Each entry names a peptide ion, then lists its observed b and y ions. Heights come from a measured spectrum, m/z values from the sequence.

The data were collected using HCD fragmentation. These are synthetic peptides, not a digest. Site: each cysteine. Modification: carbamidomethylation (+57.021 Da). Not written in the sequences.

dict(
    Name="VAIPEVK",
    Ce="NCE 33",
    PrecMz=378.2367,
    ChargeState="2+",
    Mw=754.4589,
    mzs=[147.113, 171.113, 236.642, 246.181, 328.703, 375.224, 472.277, 585.361, 656.398],
    intensities=[0.28, 0.33, 0.03, 0.61, 0.04, 0.06, 1.00, 0.13, 0.08],
    label=["y1", "b2", "y4^2", "y2", "y6^2", "y3", "y4", "y5", "y6"]
)

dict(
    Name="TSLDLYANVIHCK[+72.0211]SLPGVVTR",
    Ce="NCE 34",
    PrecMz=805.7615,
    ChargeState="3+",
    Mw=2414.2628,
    mzs=[175.119, 189.087, 276.167, 302.171, 314.692, 371.235, 375.235, 417.198, 530.282, 531.325, 628.378, 741.462, 828.494, 1028.610],
    intensities=[0.44, 0.51, 0.06, 0.07, 0.06, 0.07, 0.19, 0.46, 0.06, 0.11, 1.00, 0.14, 0.47, 0.44],
    label=["y1", "b2", "y2", "b3", "y6^2", "y7^2", "y3", "b4", "b5", "y5", "y6", "y7", "y8", "y9"]
)

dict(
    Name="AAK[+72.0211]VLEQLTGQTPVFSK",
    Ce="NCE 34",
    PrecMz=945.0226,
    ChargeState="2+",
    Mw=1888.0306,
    mzs=[143.081, 147.113, 234.145, 343.198, 381.213, 442.266, 480.282, 555.350, 577.334, 678.382, 684.393, 806.441, 812.451, 863.462, 925.535, 964.510, 1026.583, 1077.594, 1205.652, 1334.695, 1447.779, 1546.848],
    intensities=[0.03, 0.10, 0.13, 1.00, 0.27, 0.21, 0.02, 0.09, 0.61, 0.17, 0.05, 0.02, 0.05, 0.18, 0.05, 0.25, 0.02, 0.18, 0.10, 0.17, 0.19, 0.06],
    label=["b2", "y1", "y2", "b3", "y3", "b4", "y4", "b5", "y5", "y6", "b6", "y7", "b7", "y8", "b8", "y9", "b9", "y10", "y11", "y12", "y13", "y14"]
)

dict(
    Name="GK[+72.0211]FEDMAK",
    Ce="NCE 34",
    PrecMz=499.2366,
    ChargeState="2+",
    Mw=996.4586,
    mzs=[147.113, 218.150, 258.145, 349.190, 405.213, 464.217, 470.726, 593.260, 649.283, 740.328],
    intensities=[0.38, 0.23, 0.36, 0.23, 0.04, 0.23, 0.03, 0.21, 0.01, 1.00],
    label=["y1", "y2", "b2", "y3", "b3", "y4", "y7^2", "y5", "b5", "y6"]
)

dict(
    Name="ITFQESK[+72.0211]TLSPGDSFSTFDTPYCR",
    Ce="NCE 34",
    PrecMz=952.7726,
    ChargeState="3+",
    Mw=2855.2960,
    mzs=[175.119, 215.139, 490.266, 619.309, 906.457, 1007.504],
    intensities=[1.00, 0.44, 0.26, 0.31, 0.29, 0.20],
    label=["y1", "b2", "b4", "b5", "b7", "b8"]
)

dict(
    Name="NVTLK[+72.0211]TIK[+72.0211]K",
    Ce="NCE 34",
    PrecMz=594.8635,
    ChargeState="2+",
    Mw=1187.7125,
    mzs=[147.113, 214.119, 315.166, 347.229, 381.242, 428.250, 437.784, 460.313, 488.308, 561.361, 761.477, 874.561, 975.608, 1074.677],
    intensities=[0.16, 0.34, 0.11, 0.43, 0.05, 0.01, 0.03, 0.16, 0.03, 0.37, 0.51, 0.32, 1.00, 0.01],
    label=["y1", "b2", "b3", "y2", "y5^2", "b4", "y6^2", "y3", "y7^2", "y4", "y5", "y6", "y7", "y8"]
)

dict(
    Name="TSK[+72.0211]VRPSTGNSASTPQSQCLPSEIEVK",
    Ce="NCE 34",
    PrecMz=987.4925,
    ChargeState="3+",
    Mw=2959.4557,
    mzs=[147.113, 246.181, 375.224, 389.203, 488.308, 644.373, 801.435, 914.519, 986.527, 1100.569, 1258.639, 1345.671, 1446.718],
    intensities=[0.21, 0.29, 0.17, 0.15, 0.15, 0.30, 1.00, 0.31, 0.15, 0.18, 0.46, 0.23, 0.81],
    label=["y1", "y2", "y3", "b3", "y4", "b5", "y7", "y8", "b9", "b10", "b12", "b13", "b14"]
)

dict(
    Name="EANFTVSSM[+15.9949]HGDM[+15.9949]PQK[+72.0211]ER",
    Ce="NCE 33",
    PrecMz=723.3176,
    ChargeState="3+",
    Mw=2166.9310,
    mzs=[175.119, 201.087, 304.162, 315.130, 365.198, 462.198, 504.278, 593.269, 632.336, 662.314, 666.787, 710.303, 729.389, 753.819, 803.353, 853.877, 876.424, 927.411, 932.896, 991.451, 1048.473, 1185.532, 1332.567, 1419.599, 1506.631],
    intensities=[0.28, 0.27, 0.14, 0.39, 0.08, 0.08, 0.16, 0.54, 0.05, 0.02, 0.12, 0.24, 0.87, 1.00, 0.64, 0.77, 0.34, 0.21, 0.03, 0.15, 0.59, 0.25, 0.02, 0.02, 0.06],
    label=["y1", "b2", "y2", "b3", "y5^2", "b4", "y3", "y9^2", "y4", "b6", "y10^2", "y11^2", "y5", "y12^2", "y13^2", "y14^2", "y6", "y15^2", "b16^2", "y7", "y8", "y9", "y10", "y11", "y12"]
)

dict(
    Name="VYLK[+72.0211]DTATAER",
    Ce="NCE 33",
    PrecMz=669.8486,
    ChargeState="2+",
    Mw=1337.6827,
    mzs=[175.119, 263.139, 304.162, 375.199, 376.223, 476.246, 482.241, 482.753, 538.783, 547.283, 576.339, 620.314, 648.331, 763.358, 963.474, 1035.536, 1076.558, 1239.622],
    intensities=[0.19, 0.53, 0.04, 0.05, 0.04, 0.12, 0.09, 0.02, 0.13, 0.13, 0.01, 0.04, 0.52, 1.00, 0.91, 0.11, 0.80, 0.08],
    label=["y1", "b2", "y2", "y3", "b3", "y4", "y8^2", "b8^2", "y9^2", "y5", "b4", "y10^2", "y6", "y7", "y8", "b9", "y9", "y10"]
)